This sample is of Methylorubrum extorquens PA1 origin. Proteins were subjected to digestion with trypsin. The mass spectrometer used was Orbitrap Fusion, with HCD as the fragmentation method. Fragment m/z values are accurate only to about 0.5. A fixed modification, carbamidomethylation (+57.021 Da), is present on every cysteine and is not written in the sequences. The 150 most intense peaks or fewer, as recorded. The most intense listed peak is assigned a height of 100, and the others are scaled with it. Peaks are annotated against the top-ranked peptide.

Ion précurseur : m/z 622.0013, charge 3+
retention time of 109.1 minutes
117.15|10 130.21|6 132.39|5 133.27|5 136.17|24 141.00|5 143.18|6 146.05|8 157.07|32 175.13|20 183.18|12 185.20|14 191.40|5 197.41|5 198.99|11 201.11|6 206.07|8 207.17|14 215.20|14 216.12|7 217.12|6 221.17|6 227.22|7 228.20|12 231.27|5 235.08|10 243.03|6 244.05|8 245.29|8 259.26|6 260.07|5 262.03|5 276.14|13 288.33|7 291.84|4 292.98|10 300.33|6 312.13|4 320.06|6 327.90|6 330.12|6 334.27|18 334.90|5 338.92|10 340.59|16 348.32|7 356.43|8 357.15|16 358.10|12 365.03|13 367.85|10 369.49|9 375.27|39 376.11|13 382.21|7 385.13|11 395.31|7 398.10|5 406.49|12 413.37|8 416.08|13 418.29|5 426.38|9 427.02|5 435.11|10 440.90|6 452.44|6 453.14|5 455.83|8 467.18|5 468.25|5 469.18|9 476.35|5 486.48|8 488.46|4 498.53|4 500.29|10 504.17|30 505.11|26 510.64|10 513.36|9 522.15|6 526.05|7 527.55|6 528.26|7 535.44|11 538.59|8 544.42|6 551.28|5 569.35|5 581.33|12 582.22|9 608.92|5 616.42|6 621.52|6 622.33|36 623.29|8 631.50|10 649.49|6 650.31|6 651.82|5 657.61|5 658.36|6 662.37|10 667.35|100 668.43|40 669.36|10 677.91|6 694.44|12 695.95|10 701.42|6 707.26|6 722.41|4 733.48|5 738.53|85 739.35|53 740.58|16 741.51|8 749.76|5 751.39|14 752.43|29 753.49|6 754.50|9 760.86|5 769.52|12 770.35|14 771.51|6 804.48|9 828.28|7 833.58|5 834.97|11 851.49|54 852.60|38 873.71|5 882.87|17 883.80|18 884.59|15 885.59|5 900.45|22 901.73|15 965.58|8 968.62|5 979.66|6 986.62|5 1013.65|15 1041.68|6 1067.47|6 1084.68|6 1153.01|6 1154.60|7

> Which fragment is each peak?
136.17 imm(Y); 157.07 y1-H2O; 175.13 y1; 215.20 a2; 276.14 y2; 334.27 y5²⁺; 375.27 y3; 376.11 y3 iso1; 426.38 y7²⁺; 504.17 y4; 581.33 b5-H2O; 667.35 y5; 668.43 y5 iso1; 738.53 y6; 739.35 y6 iso1; 751.39 b7-H2O; 752.43 b7-NH3; 753.49 b7-NH3 iso1; 769.52 b7; 851.49 y7; 852.60 y7 iso1; 900.45 b8; 1013.65 b9

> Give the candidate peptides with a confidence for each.
ELLNEIGMLLAYEVTR
Confidence in the match: very high
Alternatives: none in contention

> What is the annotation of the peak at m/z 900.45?
The peak at m/z 900.45 comes from b8, that is, the first 8 residues (ELLNEIGM), charge 1+.

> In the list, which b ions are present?
b7, b8 and b9.

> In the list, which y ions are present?
y1, y2, y3, y4, y5, y6 and y7.